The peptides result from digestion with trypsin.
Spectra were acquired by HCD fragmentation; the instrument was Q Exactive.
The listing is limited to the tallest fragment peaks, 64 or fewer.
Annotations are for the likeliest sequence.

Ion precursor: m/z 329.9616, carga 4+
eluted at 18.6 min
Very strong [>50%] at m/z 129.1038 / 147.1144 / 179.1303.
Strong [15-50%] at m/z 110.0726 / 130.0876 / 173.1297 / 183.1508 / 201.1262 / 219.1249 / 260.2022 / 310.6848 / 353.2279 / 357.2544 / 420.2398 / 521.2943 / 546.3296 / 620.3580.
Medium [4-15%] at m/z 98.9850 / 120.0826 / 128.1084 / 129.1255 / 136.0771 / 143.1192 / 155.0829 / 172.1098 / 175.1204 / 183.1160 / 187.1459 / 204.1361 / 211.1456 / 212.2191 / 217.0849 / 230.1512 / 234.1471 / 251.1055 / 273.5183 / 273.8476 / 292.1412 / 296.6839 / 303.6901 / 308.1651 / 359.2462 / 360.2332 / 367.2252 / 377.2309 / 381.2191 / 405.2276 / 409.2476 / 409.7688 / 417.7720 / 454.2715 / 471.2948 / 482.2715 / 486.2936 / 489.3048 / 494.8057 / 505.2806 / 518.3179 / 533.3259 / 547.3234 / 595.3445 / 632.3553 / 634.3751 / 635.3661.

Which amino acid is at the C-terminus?
Lysine, i.e. K.

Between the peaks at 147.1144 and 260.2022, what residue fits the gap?
That is a gap of 113.0878, so it matches leucine or isoleucine (L/I) (residue mass 113.0841).

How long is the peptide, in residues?
12 amino acid residues.

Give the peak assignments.
147.1144 y1 +K; 260.2022 y2 +I; 357.2544 y3 +P; 179.1303 y3^2; 471.2948 y4 +N; 417.7720 y7^2 +HII; 494.8057 y9^2 +PG; 201.1262 b2 +VT; 620.3580 b6; 310.6848 b6^2; 367.2252 b7^2 +I; 129.1038 y1-18; 130.0876 y1-17; 454.2715 y4-17; 486.2936 y9-17^2; 183.1160 b2-18; 409.2476 b4-17; 173.1297 a2; 292.1412 internal PGH; 405.2276 internal PGHI; 420.2398 internal KPGH; 518.3179 internal PGHII; 632.3553 internal PGHIIN; 110.0726 imm. H

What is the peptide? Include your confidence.
VTKPGHIINPIK - 99%

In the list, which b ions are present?
b2, b6 and b7.